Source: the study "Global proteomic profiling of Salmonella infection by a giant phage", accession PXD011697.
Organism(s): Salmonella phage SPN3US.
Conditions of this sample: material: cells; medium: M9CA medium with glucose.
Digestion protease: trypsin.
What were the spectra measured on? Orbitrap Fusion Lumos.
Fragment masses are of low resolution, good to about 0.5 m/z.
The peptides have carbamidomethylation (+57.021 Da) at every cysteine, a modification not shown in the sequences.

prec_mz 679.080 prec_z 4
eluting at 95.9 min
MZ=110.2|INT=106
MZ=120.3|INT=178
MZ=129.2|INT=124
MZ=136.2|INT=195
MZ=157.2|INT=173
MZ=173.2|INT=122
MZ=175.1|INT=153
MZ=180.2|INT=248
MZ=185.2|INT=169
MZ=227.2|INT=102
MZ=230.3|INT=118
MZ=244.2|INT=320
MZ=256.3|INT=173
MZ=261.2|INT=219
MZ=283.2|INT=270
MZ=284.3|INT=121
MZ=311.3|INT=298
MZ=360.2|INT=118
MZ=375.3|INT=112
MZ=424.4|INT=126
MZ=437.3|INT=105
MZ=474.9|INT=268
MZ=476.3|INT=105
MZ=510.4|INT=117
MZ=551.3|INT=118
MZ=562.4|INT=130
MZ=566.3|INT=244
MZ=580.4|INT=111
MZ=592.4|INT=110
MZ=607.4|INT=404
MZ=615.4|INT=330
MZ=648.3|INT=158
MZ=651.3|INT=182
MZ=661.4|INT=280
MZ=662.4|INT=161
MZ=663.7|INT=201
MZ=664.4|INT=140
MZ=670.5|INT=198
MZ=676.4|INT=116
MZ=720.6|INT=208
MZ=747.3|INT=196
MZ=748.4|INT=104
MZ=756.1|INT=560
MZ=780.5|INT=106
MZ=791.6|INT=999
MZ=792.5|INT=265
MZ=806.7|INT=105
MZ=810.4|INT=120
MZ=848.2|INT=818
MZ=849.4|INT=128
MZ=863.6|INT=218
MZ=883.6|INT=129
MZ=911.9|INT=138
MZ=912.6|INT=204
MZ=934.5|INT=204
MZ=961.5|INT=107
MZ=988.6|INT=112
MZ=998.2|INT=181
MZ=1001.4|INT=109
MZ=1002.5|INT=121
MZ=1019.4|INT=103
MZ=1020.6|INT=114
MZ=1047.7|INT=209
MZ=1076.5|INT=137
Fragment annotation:
136.2	imm(Y)
175.1	y1
261.2	b2
375.3	b3
476.3	b4
562.4	y4
607.4	y10^2+
648.3	b6
663.7	y11^2+
676.4	y5
747.3	y6
748.4	y6 iso1
756.1	y13^2+
780.5	y23^3+
791.6	y14^2+
848.2	y7 or y15^2+
883.6	y16^2+
911.9	y17^2+
961.5	y8
998.2	y19^2+
1019.4	b11 or b21^2+
1076.5	y9 or b22^2+
Hits:
1. IM(+15.99)NTN(+0.98)GAGDGALAALLHDITANSYHR, highly likely
Modifications: oxidation on M2 and deamidation on N5 | Measured neutral mass: 2712.291 Da